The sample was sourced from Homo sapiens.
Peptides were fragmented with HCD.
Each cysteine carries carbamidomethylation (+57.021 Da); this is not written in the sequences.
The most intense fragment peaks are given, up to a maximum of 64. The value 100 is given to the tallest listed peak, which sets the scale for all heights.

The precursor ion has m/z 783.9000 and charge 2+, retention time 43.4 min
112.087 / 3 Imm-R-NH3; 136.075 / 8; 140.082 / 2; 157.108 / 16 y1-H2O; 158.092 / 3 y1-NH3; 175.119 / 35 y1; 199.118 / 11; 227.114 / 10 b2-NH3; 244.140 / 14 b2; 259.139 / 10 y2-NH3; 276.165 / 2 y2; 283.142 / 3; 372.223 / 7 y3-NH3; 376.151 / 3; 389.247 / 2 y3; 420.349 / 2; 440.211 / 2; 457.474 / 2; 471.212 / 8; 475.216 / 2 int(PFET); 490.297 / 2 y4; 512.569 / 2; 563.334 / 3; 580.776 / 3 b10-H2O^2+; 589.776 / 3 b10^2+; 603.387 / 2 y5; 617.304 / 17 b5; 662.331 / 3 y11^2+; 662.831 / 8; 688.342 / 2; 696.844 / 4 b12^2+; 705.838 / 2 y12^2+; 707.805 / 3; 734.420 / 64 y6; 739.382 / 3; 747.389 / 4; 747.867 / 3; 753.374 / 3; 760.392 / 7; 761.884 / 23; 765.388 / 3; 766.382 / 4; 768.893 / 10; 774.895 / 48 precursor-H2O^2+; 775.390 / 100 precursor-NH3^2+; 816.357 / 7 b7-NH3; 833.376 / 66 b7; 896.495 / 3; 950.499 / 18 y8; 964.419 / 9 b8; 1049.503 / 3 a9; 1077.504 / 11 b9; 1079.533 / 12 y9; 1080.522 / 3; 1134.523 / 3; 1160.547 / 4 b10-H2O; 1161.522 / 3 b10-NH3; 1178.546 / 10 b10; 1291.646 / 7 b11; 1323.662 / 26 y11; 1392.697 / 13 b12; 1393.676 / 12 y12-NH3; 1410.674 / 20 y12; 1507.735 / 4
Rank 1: RSPFETDMLTLTR
Estimated probability: 99%
Modifications: none; Chemical formula: C67H111N19O22S; Monoisotopic mass: 1565.7872 Da; Precursor mass error: -1.1 ppm; Explained intensity: 81%; Bond coverage: 10 of 12; Protein match: Fructose-1,6-bisphosphatase isozyme 2 (FBP2, O00757); Residues: 4-16; Protein's organism: Homo sapiens; Order taken from the database: P3-F4, T6-D7